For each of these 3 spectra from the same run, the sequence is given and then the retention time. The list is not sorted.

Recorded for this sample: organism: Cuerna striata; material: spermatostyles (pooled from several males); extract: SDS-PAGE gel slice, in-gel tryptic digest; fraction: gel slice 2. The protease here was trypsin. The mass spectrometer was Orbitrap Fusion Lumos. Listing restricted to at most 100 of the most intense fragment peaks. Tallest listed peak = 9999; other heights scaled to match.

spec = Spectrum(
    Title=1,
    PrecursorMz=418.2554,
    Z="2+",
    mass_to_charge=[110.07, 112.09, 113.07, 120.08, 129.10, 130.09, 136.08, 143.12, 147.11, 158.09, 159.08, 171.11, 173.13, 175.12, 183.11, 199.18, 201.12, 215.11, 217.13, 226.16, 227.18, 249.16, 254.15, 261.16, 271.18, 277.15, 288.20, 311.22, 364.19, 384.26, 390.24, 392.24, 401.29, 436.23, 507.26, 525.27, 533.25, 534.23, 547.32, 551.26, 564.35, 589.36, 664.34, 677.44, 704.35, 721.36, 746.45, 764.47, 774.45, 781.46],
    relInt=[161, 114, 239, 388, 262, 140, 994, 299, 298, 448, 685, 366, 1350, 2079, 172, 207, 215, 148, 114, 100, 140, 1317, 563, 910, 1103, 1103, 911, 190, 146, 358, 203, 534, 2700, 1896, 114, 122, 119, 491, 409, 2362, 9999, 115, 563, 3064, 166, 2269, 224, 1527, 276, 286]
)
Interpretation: ASIYILR (99%)
Peak annotations:
| m/z | ion |
|---|---|
| 112.09 | imm R-NH3 |
| 136.08 | imm Y |
| 158.09 | y1-NH3 |
| 159.08 | b2 |
| 173.13 | SI-CO internal |
| 175.12 | y1 |
| 183.11 | SI-H2O internal |
| 199.18 | IL-CO internal |
| 201.12 | SI internal |
| 227.18 | IL internal |
| 249.16 | IY-CO internal |
| 254.15 | b3-H2O |
| 271.18 | y2-NH3 |
| 277.15 | IY internal |
| 288.20 | y2 |
| 364.19 | SIY internal |
| 384.26 | y3-NH3 |
| 390.24 | IYI internal |
| 401.29 | y3 |
| 547.32 | y4-NH3 |
| 564.35 | y4 |
| 677.44 | y5 |
| 746.45 | y6-H2O |
| 764.47 | y6 |
RT: 65.9 min

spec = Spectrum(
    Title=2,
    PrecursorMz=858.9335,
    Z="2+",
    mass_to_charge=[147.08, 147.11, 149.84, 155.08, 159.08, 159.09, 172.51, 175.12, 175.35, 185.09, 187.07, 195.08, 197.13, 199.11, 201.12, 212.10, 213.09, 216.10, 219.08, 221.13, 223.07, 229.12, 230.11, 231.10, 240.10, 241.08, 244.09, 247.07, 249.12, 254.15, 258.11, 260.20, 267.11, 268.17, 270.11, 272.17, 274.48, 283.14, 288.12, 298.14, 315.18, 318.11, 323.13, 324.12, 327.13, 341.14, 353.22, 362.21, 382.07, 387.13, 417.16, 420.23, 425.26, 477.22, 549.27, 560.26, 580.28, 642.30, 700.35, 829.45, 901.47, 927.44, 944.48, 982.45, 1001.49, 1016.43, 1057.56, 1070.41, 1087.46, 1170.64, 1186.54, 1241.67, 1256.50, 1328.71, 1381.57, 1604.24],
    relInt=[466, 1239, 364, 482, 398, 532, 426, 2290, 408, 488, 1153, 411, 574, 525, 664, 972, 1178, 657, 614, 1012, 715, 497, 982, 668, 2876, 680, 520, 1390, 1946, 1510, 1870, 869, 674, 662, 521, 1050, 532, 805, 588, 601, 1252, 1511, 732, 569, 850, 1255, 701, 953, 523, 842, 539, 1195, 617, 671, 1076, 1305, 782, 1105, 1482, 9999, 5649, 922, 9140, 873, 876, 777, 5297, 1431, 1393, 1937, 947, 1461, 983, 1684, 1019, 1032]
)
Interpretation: MDAASALIN[+0.9840]GLAGEQVR (99%)
Peak annotations:
| m/z | ion |
|---|---|
| 175.12 | y1 |
| 212.10 | AAS-H2O internal |
| 219.08 | a2 |
| 230.11 | AAS internal |
| 247.07 | b2 |
| 258.11 | DAA internal |
| 318.11 | b3 |
| 642.30 | b7-H2O |
| 829.45 | y8 |
| 944.48 | y9 |
| 1057.56 | y10 |
| 1170.64 | y11 |
| 1241.67 | y12 |
| 1328.71 | y13 |
RT: 82.7 min

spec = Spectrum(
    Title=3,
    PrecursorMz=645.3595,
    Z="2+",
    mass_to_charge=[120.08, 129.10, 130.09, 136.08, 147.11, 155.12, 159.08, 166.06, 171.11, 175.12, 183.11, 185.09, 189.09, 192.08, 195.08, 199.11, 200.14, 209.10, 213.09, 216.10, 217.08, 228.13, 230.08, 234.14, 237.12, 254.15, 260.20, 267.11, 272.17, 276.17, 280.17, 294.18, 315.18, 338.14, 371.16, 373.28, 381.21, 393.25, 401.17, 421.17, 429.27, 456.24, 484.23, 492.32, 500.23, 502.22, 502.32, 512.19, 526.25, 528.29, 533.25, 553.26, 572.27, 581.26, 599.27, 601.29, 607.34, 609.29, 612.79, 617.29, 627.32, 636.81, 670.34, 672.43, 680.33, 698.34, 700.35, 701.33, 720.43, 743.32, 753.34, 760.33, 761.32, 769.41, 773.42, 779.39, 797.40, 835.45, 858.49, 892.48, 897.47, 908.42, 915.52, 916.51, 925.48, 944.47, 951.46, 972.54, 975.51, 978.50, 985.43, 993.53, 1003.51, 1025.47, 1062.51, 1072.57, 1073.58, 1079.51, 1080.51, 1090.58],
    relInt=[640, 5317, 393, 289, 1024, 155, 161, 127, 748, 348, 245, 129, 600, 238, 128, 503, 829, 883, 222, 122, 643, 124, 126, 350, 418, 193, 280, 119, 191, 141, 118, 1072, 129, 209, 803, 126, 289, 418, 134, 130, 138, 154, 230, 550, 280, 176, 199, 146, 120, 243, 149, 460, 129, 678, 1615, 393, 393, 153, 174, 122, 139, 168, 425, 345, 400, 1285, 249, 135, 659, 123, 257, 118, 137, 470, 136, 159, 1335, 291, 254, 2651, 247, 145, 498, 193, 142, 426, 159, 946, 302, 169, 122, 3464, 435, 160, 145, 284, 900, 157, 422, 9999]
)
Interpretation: AKPTGDLDVVFK (99%)
Peak annotations:
| m/z | ion |
|---|---|
| 120.08 | imm F |
| 129.10 | y1-H2O |
| 130.09 | y1-NH3 |
| 147.11 | y1 |
| 159.08 | TG internal |
| 171.11 | PT-CO internal |
| 183.11 | b2-NH3 |
| 199.11 | PT internal |
| 200.14 | b2 |
| 276.17 | y2-H2O |
| 280.17 | b3-NH3 |
| 294.18 | y2 |
| 371.16 | PTGD internal |
| 381.21 | b4-NH3 |
| 393.25 | y3 |
| 401.17 | GDLD internal |
| 492.32 | y4 |
| 553.26 | b6-NH3 |
| 599.27 | PTGDLD internal |
| 607.34 | y5 |
| 720.43 | y6 |
| 835.45 | y7 |
| 892.48 | y8 |
| 897.47 | b9 |
| 975.51 | y9-H2O |
| 993.53 | y9 |
| 1072.57 | y10-H2O |
| 1090.58 | y10 |
RT: 63.4 min